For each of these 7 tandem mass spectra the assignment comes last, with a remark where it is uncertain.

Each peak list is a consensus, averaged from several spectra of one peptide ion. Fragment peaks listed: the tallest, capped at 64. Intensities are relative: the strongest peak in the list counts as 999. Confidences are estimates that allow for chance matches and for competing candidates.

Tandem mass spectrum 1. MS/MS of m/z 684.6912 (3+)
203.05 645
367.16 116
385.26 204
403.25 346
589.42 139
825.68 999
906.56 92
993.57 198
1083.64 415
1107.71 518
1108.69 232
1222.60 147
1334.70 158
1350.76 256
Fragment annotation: {"203.05": "b2", "385.26": "b4-H2O", "403.25": "b4", "589.42": "b11-H2O 2+ or b6", "825.68": "y14 2+", "1107.71": "y9", "1108.69": "y9 13C", "1350.76": "y11"}
Leading candidate: SDLSADINEHLIVEL(+6.02)YSK [0.90]
Formula: C84[13C]6H144N22O32 | Cleavages seen: 4 of 17

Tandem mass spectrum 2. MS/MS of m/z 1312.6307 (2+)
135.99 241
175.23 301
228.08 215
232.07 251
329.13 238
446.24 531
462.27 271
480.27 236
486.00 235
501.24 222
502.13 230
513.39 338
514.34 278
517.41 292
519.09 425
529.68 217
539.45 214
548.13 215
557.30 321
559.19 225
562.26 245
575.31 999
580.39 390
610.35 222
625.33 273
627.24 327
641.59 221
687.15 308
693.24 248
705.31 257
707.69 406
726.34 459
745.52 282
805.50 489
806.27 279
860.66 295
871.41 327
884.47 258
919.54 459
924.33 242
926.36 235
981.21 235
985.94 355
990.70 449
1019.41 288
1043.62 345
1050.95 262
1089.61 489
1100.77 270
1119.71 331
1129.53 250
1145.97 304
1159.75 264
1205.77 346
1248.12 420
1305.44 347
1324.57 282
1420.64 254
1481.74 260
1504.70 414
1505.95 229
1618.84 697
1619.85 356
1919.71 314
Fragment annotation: {"175.23": "y1", "232.07": "y2", "462.27": "y4", "575.31": "y5", "705.31": "b7", "745.52": "b8-NH3", "805.50": "y7", "1504.70": "y14", "1618.84": "y16", "1619.85": "y16 13C", "1919.71": "y19"}
Leading candidate: SVNSM(+15.99)GLGIMGGGSLEEALTELETGR [0.60]; or SVNSMGLGIM(+15.99)GGGSLEEALTELETGR [0.25]
The peaks do not settle the modification site.

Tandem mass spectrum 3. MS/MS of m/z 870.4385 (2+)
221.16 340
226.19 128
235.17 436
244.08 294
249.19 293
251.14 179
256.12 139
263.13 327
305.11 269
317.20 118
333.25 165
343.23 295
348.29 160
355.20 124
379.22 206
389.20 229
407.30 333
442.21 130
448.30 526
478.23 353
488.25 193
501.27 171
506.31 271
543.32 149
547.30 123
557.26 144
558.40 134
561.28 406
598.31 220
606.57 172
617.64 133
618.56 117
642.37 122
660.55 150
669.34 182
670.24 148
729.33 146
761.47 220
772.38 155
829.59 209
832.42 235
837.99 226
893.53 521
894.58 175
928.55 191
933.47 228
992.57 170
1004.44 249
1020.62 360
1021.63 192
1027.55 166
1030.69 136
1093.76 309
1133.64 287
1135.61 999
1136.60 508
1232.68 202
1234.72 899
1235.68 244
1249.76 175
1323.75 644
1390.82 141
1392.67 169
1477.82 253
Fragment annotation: {"235.17": "a2", "263.13": "b2", "333.25": "y3", "379.22": "a4", "389.20": "b4-H2O", "407.30": "b4", "448.30": "y4", "488.25": "b5-H2O", "506.31": "b5", "543.32": "y5-H2O", "561.28": "y5", "642.37": "y6-H2O", "660.55": "y6", "761.47": "y7", "933.47": "y9", "1020.62": "y10", "1021.63": "y10 13C", "1135.61": "y11", "1136.60": "y11 13C", "1234.72": "y12", "1235.68": "y12 13C", "1390.82": "y14", "1477.82": "y15"}
Leading candidate: VYSGVVN(+0.98)SGDTVLN(+0.98)SVK [0.99]
Formula: C75H122N18O29 | Cleavages seen: 12 of 16

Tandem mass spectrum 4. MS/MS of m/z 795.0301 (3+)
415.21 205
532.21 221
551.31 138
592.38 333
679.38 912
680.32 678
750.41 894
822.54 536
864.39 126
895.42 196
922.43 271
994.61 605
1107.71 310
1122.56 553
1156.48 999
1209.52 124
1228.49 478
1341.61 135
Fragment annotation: {"592.38": "y5", "679.38": "y6", "750.41": "y7", "895.42": "y8-H2O", "1156.48": "y10", "1209.52": "y11-H2O or b11-H2O"}
Leading candidate: TSYSEFLSQLAN(+0.98)QYASC(+57.02)LKGD [0.60]; or anything else [0.40]

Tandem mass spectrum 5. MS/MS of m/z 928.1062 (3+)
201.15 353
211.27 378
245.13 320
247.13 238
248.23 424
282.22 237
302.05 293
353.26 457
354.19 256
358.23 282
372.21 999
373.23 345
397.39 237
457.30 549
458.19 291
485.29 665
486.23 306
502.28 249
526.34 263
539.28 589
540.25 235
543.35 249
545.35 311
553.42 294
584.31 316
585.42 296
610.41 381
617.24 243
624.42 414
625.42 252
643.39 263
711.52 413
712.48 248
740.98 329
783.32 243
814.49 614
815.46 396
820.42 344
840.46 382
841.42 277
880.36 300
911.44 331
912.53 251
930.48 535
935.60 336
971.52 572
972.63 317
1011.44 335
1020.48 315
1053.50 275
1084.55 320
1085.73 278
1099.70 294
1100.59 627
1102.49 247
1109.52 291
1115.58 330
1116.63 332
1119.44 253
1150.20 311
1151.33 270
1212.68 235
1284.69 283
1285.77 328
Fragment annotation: {"248.23": "y2-H2O", "353.26": "y3", "553.42": "y5", "624.42": "y6", "711.52": "y7", "712.48": "y7 13C", "740.98": "b14-H2O 2+", "783.32": "b6", "840.46": "y8", "971.52": "y9", "972.63": "y9 13C", "1084.55": "y10", "1085.73": "y10 13C", "1115.58": "b21 2+", "1150.20": "b22-H2O 2+", "1284.69": "y12"}
Leading candidate: YMMDQNNIGSGSTVAELMESASISL(+6.02)K [0.90]
Formula: C109[13C]6H190N30O43S3 | Cleavages seen: 9 of 25

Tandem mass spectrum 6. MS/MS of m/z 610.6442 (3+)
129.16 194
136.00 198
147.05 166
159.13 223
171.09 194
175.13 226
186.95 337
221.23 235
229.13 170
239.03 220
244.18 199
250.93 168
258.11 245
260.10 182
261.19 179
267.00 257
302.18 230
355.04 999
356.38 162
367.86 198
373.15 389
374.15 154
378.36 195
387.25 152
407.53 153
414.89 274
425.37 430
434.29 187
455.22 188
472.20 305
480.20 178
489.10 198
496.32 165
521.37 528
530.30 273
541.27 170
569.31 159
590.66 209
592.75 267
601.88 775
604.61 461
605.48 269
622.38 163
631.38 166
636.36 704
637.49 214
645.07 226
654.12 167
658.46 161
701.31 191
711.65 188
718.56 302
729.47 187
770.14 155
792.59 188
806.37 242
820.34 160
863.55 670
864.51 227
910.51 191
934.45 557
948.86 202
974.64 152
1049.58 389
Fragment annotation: {"159.13": "immonium W", "175.13": "y1", "302.18": "b2", "373.15": "b3", "472.20": "b4", "521.37": "y4", "541.27": "b11 2+ or a5", "569.31": "b5", "604.61": "precursor-H2O 3+", "631.38": "y12 2+", "636.36": "y5", "637.49": "y5 13C", "729.47": "y14 2+", "806.37": "y7", "863.55": "y8", "864.51": "y8 13C", "934.45": "y9", "1049.58": "y10"}
Leading candidate: WDAVPVLDAGGLDAFQR [0.99]
Formula: C83H124N22O25 | Cleavages seen: 11 of 16

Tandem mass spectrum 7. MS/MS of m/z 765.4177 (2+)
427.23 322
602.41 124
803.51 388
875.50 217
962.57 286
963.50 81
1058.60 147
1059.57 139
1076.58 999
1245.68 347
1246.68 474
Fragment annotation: {"602.41": "y5", "875.50": "y8", "962.57": "y9", "963.50": "y9 13C", "1058.60": "y10-H2O", "1076.58": "y10", "1246.68": "y12"}
Leading candidate: VALGLNSAN(+0.98)SINISR [0.60]; or VALGLNSANSIN(+0.98)ISR [0.25]; or VALGLN(+0.98)SANSINISR [0.05]
The peaks do not settle the modification site.

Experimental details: The sample analysed here came from Escherichia coli. Dissociation method: HCD. Fragment m/z values are accurate only to about 0.5.